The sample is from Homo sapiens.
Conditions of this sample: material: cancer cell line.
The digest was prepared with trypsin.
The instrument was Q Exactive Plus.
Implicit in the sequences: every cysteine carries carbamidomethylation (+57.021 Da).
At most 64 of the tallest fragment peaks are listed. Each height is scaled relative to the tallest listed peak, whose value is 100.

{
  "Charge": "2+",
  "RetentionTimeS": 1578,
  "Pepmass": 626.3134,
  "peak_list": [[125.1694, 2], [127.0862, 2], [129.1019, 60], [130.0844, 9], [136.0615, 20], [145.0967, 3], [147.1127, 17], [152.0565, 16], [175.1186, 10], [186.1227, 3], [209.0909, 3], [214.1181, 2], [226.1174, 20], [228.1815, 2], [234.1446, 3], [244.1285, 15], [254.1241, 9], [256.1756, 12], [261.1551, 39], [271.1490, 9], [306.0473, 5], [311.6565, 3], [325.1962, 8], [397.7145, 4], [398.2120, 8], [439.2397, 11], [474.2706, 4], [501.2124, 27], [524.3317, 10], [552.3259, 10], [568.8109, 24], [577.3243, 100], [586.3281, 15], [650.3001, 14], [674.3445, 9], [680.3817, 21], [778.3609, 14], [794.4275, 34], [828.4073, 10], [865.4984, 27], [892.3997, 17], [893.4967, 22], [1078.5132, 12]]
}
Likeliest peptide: RVS[+79.9663]NIQNVNK
Match confidence: almost certain, 99%
PTMs: phosphorylation on S3
Chemical formula: C48H87N18O19P
Calculated monoisotopic mass: 1250.6132 Da
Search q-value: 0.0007
Source protein: Abnormal spindle-like microcephaly-associated protein (ASPM, Q8IZT6)
Organism: Homo sapiens
Measured neutral mass: 1250.612 Da
Order not shown by the fragments: R1-V2, S3-I5
Matched peaks: 577.3243 parent-98^2+ | 129.1019 y1-18 | 261.1551 y2 | 794.4275 b7-98 | 893.4967 b8-98 | 680.3817 b6-98 | 892.3997 b7 | 147.1127 y1 | 244.1285 y2-17 | 778.3609 b6 | 650.3001 b5 | 256.1756 b2 | 439.2397 b4-98 | 552.3259 b5-98 | 130.0844 y1-17 | 325.1962 b3-98 | 474.2706 y4 | 397.7145 b7-98^2+ | 186.1227 NV-28 internal | 214.1181 NV internal | 228.1815 a2